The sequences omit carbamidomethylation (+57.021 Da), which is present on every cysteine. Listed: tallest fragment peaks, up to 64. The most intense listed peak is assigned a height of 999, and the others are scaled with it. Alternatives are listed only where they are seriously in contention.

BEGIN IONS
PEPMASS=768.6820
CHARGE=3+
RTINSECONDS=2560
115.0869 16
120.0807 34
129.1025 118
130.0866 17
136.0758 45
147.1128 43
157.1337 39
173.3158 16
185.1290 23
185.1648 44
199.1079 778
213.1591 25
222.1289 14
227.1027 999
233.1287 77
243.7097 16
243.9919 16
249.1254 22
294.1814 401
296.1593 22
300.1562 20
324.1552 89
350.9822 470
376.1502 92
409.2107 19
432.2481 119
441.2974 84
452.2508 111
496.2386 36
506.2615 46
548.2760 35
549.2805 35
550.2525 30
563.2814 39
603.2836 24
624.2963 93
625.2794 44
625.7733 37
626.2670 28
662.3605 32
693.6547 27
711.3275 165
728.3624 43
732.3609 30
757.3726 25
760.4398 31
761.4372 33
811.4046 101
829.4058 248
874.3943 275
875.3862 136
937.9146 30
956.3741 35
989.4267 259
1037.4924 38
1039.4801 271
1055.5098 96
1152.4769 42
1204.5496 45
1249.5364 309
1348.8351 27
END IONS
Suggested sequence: PEPPEKEFTPYDYSQSDFK
Est. probability: 99%
Not ruled out: none found
PTMs: none
Chemical formula: C106H146N22O36
Calculated monoisotopic mass: 2303.0270 Da
Mass error: -1.2 ppm
Share of listed intensity explained: 70%
Observed mass: 2303.024 Da
Residues the ladder does not order: P1-E2, P4-E5, K6-T9
Interpreted peaks: 120.0807 imm(F), 129.1025 y1-H2O, 130.0866 y1-NH3, 136.0758 imm(Y), 147.1128 y1, 199.1079 a2, 227.1027 b2, 249.1254 internal-FT, 294.1814 y2, 296.1593 a3, 324.1552 b3, 376.1502 internal-PYD, 409.2107 y3, 452.2508 internal-PPEK, 496.2386 y4, 506.2615 internal-KEFT, 550.2525 b5, 624.2963 y5, 625.2794 y10^2, 711.3275 y6, 728.3624 internal-PPEKEF, 732.3609 internal-PEKEFT, 874.3943 y7, 989.4267 y8, 1037.4924 b9-H2O, 1039.4801 y17^2, 1055.5098 b9, 1152.4769 y9, 1249.5364 y10

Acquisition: The origin of the sample is Homo sapiens. Fragmentation mode: HCD.